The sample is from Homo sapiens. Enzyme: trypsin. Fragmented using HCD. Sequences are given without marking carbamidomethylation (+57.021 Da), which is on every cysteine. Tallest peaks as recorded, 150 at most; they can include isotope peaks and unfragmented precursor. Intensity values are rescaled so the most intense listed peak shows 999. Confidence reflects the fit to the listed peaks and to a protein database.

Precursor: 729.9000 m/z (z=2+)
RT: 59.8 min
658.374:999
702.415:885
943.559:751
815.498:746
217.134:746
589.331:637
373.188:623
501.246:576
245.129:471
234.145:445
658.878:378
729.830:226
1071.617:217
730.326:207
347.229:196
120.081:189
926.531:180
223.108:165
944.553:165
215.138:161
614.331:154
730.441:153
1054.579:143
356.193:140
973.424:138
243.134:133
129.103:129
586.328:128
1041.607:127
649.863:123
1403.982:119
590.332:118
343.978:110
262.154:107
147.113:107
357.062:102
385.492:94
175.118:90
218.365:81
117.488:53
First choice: [+42.0106]-TPFQQIINQISK
Match confidence: 99%
Lower-ranked matches: none close
Modified residues: acetylation on the N-terminus; Elemental formula: C66H107N17O20; Bonds covered: 9 of 11; From protein: Dual specificity protein kinase TTK (TTK, P33981); Order not shown by the fragments: P2-F3, N8-Q9
Ion assignments: {"120.081": "F immonium", "129.103": "y1-H2O", "147.113": "y1", "217.134": "internal-PF-CO", "223.108": "b2-H2O", "234.145": "y2", "245.129": "internal-PF", "347.229": "y3", "356.193": "internal-INQ", "373.188": "internal-PFQ", "501.246": "internal-PFQQ", "589.331": "y5", "590.332": "y5 13C", "614.331": "internal-PFQQI", "649.863": "y11-NH3++", "658.374": "y11++", "658.878": "y11++ 13C", "702.415": "y6", "815.498": "y7", "926.531": "y8-NH3", "943.559": "y8", "1071.617": "y9"}